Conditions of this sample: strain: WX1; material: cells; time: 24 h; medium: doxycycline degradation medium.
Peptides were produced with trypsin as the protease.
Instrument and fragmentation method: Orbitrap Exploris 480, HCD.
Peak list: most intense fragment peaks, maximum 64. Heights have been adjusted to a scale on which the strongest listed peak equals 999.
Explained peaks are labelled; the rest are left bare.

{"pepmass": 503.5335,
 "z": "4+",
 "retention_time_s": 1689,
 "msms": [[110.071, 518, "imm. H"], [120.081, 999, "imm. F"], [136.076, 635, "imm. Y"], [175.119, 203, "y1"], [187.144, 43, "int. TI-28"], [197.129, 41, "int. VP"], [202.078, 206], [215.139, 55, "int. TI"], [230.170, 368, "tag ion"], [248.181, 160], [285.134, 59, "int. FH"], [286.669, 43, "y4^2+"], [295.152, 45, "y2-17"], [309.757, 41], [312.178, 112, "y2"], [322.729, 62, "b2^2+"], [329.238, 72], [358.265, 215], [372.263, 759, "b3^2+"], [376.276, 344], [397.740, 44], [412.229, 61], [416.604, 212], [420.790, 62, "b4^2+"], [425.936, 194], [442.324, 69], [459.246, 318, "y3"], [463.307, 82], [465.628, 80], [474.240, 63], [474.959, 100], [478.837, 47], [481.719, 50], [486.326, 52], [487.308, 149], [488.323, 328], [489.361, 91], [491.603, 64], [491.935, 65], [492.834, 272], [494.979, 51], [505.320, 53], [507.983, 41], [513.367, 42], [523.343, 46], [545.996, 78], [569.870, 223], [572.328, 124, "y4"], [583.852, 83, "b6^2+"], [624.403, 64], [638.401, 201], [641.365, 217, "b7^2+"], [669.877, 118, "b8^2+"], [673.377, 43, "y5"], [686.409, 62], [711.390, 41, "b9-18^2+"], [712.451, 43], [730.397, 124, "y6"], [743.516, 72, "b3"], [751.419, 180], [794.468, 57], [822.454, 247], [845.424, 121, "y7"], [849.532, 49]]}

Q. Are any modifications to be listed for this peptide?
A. Yes (a TMT 6/10/11-plex tag on the N-terminus and a TMT 6/10/11-plex tag on K1).

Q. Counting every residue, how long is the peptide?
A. It has 13 residues.

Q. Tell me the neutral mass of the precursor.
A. 2010.105 Da [(m/z − 1.00728) × 4].

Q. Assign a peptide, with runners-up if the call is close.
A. [TMT6plex]-K[TMT6plex]GVPYYDGTIFHR, 0.99

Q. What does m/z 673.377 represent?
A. m/z 673.377 represents y5, namely the last 5 residues (TIFHR), charge 1+.

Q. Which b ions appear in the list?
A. b2, b3, b4, b6, b7 and b8.